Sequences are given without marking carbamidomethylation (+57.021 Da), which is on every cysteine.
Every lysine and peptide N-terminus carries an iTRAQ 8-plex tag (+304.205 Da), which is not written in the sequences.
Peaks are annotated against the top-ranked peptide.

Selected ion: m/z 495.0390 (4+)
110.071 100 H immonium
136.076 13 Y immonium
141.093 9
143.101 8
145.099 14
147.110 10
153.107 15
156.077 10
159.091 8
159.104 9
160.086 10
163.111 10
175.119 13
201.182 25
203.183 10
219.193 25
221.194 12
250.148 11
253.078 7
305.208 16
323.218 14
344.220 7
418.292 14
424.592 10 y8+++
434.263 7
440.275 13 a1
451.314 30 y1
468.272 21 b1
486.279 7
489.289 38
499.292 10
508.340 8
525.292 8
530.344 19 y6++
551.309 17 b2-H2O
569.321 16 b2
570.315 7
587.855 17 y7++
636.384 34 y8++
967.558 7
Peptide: YTHPDLERPIK
P(correct): 0.99
Elemental formula: C76[13C]14H145N23[15N]2O24; Monoisotopic mass: 1976.1305 Da; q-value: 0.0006; From protein: Putative large neutral amino acids transporter small subunit 1 (C7M84_020302, A0A423U940); Position in protein: 227-237; Organism: Penaeus vannamei; Measured neutral mass: 1976.127 Da

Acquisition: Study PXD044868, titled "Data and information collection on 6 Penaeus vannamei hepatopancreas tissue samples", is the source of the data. Sample organism: Penaeus vannamei. The proteins underwent trypsin digestion. MS instrument: Q Exactive HF.